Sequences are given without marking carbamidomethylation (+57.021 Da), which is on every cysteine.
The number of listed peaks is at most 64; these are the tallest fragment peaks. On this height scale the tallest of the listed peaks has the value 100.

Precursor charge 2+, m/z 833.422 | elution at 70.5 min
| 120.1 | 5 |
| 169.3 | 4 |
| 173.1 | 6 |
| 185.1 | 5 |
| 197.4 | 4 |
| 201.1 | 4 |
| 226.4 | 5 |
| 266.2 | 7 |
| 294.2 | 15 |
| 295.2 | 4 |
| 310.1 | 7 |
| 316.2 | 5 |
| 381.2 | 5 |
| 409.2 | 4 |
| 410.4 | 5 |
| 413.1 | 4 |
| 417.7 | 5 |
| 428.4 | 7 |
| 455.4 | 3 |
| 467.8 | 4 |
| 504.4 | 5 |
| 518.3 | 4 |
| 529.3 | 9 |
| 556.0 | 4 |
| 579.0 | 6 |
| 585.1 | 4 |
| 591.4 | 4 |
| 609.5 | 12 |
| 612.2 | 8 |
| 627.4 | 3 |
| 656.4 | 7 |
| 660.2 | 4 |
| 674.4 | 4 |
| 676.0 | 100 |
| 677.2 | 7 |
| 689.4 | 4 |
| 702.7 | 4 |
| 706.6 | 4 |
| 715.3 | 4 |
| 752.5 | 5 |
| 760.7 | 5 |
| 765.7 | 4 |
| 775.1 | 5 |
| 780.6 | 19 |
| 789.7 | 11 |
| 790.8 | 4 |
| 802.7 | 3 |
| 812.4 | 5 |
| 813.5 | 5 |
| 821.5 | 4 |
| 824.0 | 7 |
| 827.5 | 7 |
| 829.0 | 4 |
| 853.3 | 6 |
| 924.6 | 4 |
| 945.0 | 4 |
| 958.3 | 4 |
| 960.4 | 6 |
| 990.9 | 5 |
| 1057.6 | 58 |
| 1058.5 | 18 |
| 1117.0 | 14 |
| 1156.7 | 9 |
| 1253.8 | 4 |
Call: SLDPPVPEADIDLER
Assignment confidence: almost certain
Not ruled out: nothing close
Mods: none; Molecular formula: C72H116N18O27; Calculated mass: 1664.8257 Da; Matched intensity: 50%; Bond coverage: 7 of 14; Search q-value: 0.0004; Protein's organism: Methylorubrum extorquens; Precursor neutral mass: 1664.829 Da; Residues whose order the peaks leave open: E8-R15
Ion assignments:
| 120.1 | 5 | <?>
| 169.3 | 4 | <?>
| 173.1 | 6 | <a(2)>
| 185.1 | 5 | <?>
| 197.4 | 4 | <?>
| 201.1 | 4 | <b(2)>
| 226.4 | 5 | <?>
| 266.2 | 7 | <?>
| 294.2 | 15 | <?>
| 295.2 | 4 | <?>
| 310.1 | 7 | <?>
| 316.2 | 5 | <b(3)>
| 381.2 | 5 | <?>
| 409.2 | 4 | <?>
| 410.4 | 5 | <?>
| 413.1 | 4 | <b(4)>
| 417.7 | 5 | <?>
| 428.4 | 7 | <?>
| 455.4 | 3 | <?>
| 467.8 | 4 | <?>
| 504.4 | 5 | <?>
| 518.3 | 4 | <?>
| 529.3 | 9 | <y(9)(2+)>
| 556.0 | 4 | <?>
| 579.0 | 6 | <y(10)(2+)>
| 585.1 | 4 | <?>
| 591.4 | 4 | <b(6)-18>
| 609.5 | 12 | <b(6)>
| 612.2 | 8 | <?>
| 627.4 | 3 | <?>
| 656.4 | 7 | <?>
| 660.2 | 4 | <?>
| 674.4 | 4 | <?>
| 676.0 | 100 | <y(12)(2+)>
| 677.2 | 7 | <?>
| 689.4 | 4 | <?>
| 702.7 | 4 | <?>
| 706.6 | 4 | <b(7)>
| 715.3 | 4 | <?>
| 752.5 | 5 | <?>
| 760.7 | 5 | <?>
| 765.7 | 4 | <?>
| 775.1 | 5 | <?>
| 780.6 | 19 | <?>
| 789.7 | 11 | <y(14)(2+)>
| 790.8 | 4 | <?>
| 802.7 | 3 | <?>
| 812.4 | 5 | <?>
| 813.5 | 5 | <?>
| 821.5 | 4 | <?>
| 824.0 | 7 | <?>
| 827.5 | 7 | <?>
| 829.0 | 4 | <?>
| 853.3 | 6 | <?>
| 924.6 | 4 | <?>
| 945.0 | 4 | <?>
| 958.3 | 4 | <?>
| 960.4 | 6 | <y(8)>
| 990.9 | 5 | <?>
| 1057.6 | 58 | <y(9)>
| 1058.5 | 18 | <y(9) 13C>
| 1117.0 | 14 | <?>
| 1156.7 | 9 | <y(10)>
| 1253.8 | 4 | <y(11)>

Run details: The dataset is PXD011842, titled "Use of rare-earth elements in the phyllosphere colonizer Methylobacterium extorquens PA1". Sample source (organism): Methylorubrum extorquens PA1. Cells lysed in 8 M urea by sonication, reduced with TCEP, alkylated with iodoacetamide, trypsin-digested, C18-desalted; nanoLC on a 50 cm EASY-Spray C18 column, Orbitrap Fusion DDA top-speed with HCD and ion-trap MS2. Sample conditions: strain: PA1; material: bacterial cells; setting: in planta (Arabidopsis thaliana phyllosphere). Proteins were cut into peptides with trypsin. Which instrument and fragmentation? Orbitrap Fusion and HCD. MS2 resolution: low (0.5 m/z tolerance).